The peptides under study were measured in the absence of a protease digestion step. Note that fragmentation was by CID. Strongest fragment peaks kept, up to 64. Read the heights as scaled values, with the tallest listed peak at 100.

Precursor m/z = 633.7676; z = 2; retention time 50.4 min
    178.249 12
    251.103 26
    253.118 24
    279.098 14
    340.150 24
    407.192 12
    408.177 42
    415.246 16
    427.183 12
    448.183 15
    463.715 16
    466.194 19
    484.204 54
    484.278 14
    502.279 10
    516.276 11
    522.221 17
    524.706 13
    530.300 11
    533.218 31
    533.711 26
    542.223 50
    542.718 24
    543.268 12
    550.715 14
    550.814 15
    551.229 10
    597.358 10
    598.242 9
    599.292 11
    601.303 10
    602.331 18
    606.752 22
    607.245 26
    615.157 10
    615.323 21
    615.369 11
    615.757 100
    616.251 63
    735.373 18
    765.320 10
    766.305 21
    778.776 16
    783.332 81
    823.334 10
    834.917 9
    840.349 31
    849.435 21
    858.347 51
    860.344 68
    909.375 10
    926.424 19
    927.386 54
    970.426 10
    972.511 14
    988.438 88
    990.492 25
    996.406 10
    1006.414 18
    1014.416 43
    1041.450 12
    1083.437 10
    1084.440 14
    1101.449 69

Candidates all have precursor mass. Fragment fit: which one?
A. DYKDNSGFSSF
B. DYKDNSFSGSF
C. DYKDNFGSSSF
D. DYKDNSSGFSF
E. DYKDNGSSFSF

The answer is C.

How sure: firm
Matched peaks:
* 251.103 = a2
* 253.118 = y2
* 279.098 = b2
* 340.150 = y3
* 407.192 = b3
* 427.183 = y4
* 466.194 = y5-H2O
* 484.204 = y5
* 522.221 = b4
* 542.223 = b10-H2O 2+
* 542.718 = b10-NH3 2+
* 551.229 = b10 2+
* 765.320 = b6-H2O
* 766.305 = b6-NH3
* 783.332 = b6
* 823.334 = b7-NH3
* 840.349 = b7
* 860.344 = y8
* 909.375 = b8-H2O
* 927.386 = b8
* 970.426 = y9-H2O
* 988.438 = y9
* 996.406 = b9-H2O
* 1014.416 = b9
* 1083.437 = b10-H2O
* 1101.449 = b10